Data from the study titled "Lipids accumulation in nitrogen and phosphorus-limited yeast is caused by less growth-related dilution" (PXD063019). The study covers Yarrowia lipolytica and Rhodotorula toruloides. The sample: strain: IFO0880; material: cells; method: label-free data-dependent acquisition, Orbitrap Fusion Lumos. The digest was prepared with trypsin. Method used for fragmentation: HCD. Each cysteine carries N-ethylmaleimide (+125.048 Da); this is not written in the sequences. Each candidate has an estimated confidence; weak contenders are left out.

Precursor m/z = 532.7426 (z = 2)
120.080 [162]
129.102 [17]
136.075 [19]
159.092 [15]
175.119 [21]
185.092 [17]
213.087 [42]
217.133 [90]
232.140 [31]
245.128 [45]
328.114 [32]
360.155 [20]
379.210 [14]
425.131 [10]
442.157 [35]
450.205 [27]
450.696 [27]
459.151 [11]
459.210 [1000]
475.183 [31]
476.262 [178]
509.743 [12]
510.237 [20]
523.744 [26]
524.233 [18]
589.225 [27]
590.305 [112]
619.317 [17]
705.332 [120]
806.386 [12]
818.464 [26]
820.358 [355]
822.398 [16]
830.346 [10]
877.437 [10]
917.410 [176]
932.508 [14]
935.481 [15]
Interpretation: FPDDNPFGR
Match confidence: 99%
Chemical formula: C48H65N13O15
Calculated mass: 1063.4723 Da
Precursor error: -1.6 ppm
Share of listed intensity explained: 92%
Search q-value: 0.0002
What each peak is: y8++ (459.210), y7+ (820.358), y4+ (476.262), y8+ (917.410), F immonium (120.080), y6+ (705.332), y5+ (590.305), a2+ (217.133), b2+ (245.128), int PD (213.087), int PDDN (442.157), int PDD (328.114), b4+ (475.183), y2+ (232.140), y8-H2O++ (450.205), y8-NH3++ (450.696), b5+ (589.225), parent-H2O++ (523.744), y1+ (175.119), b3+ (360.155), parent-NH3++ (524.233), int PD-CO (185.092), y3+ (379.210)